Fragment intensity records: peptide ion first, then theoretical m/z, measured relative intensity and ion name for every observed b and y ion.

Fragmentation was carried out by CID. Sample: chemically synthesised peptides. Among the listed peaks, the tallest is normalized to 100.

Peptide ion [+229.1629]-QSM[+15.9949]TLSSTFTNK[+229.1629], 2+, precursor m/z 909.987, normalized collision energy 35
> 1013.547[100%] "y7"
> 926.514[57%] "y6"
> 376.276[55%] "y1"
> 591.366[54%] "y3"
> 893.460[50%] "b6"
> 358.229[48%] "b1"
> 839.482[46%] "y5"
> 806.428[39%] "b5"
> 1228.608[39%] "b9"
> 490.319[38%] "y2"
> 738.435[36%] "y4"
> 1126.631[32%] "y8"
> 1227.678[29%] "y9"
> 592.296[27%] "b3"
> 1461.746[27%] "y11"
> 445.261[23%] "b2"
> 693.344[20%] "b4"
> 1443.699[12%] "b11"
> 1081.540[9%] "b8"
> 731.376[5%] "y11(2+)"
> 1329.656[5%] "b10"
> 1374.714[5%] "y10"
> 614.343[4%] "y9(2+)"
> 980.492[4%] "b7"

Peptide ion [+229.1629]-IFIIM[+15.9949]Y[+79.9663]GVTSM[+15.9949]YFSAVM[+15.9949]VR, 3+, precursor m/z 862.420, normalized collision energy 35
> 825.429[100%] "y7"
> 678.360[83%] "y6"
> 421.223[64%] "y3"
> 988.492[62%] "y8"
> 1262.646[58%] "b8"
> 716.491[56%] "b4"
> 591.328[49%] "y5"
> 520.291[48%] "y4"
> 711.841[27%] "y12(2+)"
> 740.352[23%] "y13(2+)"
> 1106.556[23%] "b6"
> 1363.693[22%] "b9"
> 662.307[21%] "y11(2+)"
> 1163.577[21%] "b7"
> 603.407[17%] "b3"
> 1222.559[17%] "y10"
> 611.783[15%] "y10(2+)"
> 343.254[14%] "b1"
> 1048.469[12%] "y17(2+)"
> 1135.527[12%] "y9"
> 568.267[11%] "y9(2+)"
> 935.385[11%] "y15(2+)"
> 1323.607[11%] "y11"
> 274.187[10%] "y2"
> 490.323[10%] "b2"
> 1122.003[9%] "y18(2+)"
> 991.927[7%] "y16(2+)"
> 1450.725[6%] "b10"
> 1597.761[5%] "b11"
> 413.218[4%] "y7(2+)"
> 494.750[4%] "y8(2+)"
> 1479.697[4%] "y13"
> 1422.676[2%] "y12"
> 260.649[1%] "y4(2+)"

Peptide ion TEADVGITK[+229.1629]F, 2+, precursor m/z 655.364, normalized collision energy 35
> 572.824[100%] "b9(2+)"
> 624.392[26%] "y3"
> 794.497[25%] "y5"
> 573.251[23%] "b6"
> 686.336[12%] "b7"
> 1008.593[12%] "y7"
> 516.230[10%] "b5"
> 523.344[10%] "y2"
> 540.319[6%] "y8(2+)"
> 787.383[5%] "b8"
> 1079.630[5%] "y8"
> 737.476[4%] "y4"
> 417.162[3%] "b4"
> 893.566[3%] "y6"
> 231.098[2%] "b2"
> 302.135[2%] "b3"
> 604.840[2%] "y9(2+)"
> 504.800[1%] "y7(2+)"

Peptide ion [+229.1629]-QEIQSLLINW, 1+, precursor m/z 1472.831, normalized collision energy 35
> 1154.698[100%] "b8"
> 1041.614[99%] "b7"
> 1268.741[48%] "b9"
> 928.530[44%] "b6"
> 815.446[18%] "b5"
> 728.414[17%] "b4"
> 600.355[9%] "b3"
> 487.271[7%] "b2"

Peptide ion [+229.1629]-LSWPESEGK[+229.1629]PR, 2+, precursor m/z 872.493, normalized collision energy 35
> 1128.621[100%] "y8"
> 842.461[80%] "b5"
> 686.451[45%] "y4"
> 430.286[41%] "b2"
> 616.366[38%] "b3"
> 902.526[35%] "y6"
> 1401.732[32%] "y10"
> 343.254[22%] "b1"
> 1058.536[21%] "b7"
> 736.911[17%] "b9(2+)"
> 1314.700[17%] "y9"
> 785.438[15%] "b10(2+)"
> 701.370[14%] "y10(2+)"
> 815.494[13%] "y5"
> 657.854[10%] "y9(2+)"
> 564.814[8%] "y8(2+)"
> 1031.568[7%] "y7"
> 1472.815[7%] "b9"
> 1569.868[7%] "b10"
> 929.493[5%] "b6"
> 629.430[4%] "y3"
> 1115.557[4%] "b8"
> 272.172[3%] "y2"
> 451.766[2%] "y6(2+)"
> 713.418[2%] "b4"

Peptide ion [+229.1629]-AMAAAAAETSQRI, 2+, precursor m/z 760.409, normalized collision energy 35
> 694.861[100%] "b12(2+)"
> 1017.524[77%] "b9"
> 716.396[71%] "b6"
> 916.476[71%] "b8"
> 604.341[68%] "y5"
> 645.359[66%] "b5"
> 503.285[59%] "b3"
> 574.322[50%] "b4"
> 946.495[48%] "y9"
> 787.433[41%] "b7"
> 875.458[41%] "y8"
> 1219.610[41%] "y12"
> 804.421[30%] "y7"
> 301.207[27%] "b1"
> 733.384[21%] "y6"
> 416.262[4%] "y3"
> 1104.556[4%] "b10"
> 1232.614[4%] "b11"
> 288.203[2%] "y2"
> 473.751[2%] "y9(2+)"
> 610.309[2%] "y12(2+)"

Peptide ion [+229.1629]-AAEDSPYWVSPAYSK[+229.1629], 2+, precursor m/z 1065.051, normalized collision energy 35
> 703.346[100%] "b5"
> 1426.757[86%] "y10"
> 881.493[36%] "y6"
> 794.461[24%] "y5"
> 980.561[23%] "y7"
> 1248.610[19%] "b9"
> 376.276[13%] "y1"
> 1149.541[12%] "b8"
> 963.462[10%] "b7"
> 1166.641[10%] "y8"
> 1335.642[10%] "b10"
> 463.308[9%] "y2"
> 626.371[5%] "y3"
> 914.951[5%] "y14(2+)"
> 616.314[4%] "b4"
> 697.408[3%] "y4"
> 713.882[3%] "y10(2+)"
> 879.433[3%] "y13(2+)"
> 1329.704[3%] "y9"
> 1513.789[3%] "y11"
> 1753.827[3%] "b14"
> 1666.795[2%] "b13"
> 757.398[1%] "y11(2+)"
> 800.399[1%] "b6"
> 814.912[1%] "y12(2+)"
> 1503.732[1%] "b12"

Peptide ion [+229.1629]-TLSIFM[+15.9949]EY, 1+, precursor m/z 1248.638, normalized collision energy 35
> 1067.564[100%] "b7"
> 791.486[70%] "b5"
> 644.418[44%] "b4"
> 938.522[35%] "b6"
> 531.334[27%] "b3"
> 444.302[12%] "b2"
> 918.428[3%] "y7"
> 458.159[2%] "y3"
> 718.312[1%] "y5"

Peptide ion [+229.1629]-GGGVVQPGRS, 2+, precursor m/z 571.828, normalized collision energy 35
> 727.430[100%] "b6"
> 519.306[72%] "b9(2+)"
> 599.371[32%] "b5"
> 500.303[31%] "b4"
> 416.225[22%] "y4"
> 544.284[10%] "y5"
> 643.352[10%] "y6"
> 856.464[8%] "y9"
> 401.235[7%] "b3"
> 400.225[6%] "y8(2+)"
> 287.192[4%] "b1"
> 799.442[4%] "y8"
> 881.504[4%] "b8"
> 344.213[3%] "b2"
> 742.421[2%] "y7"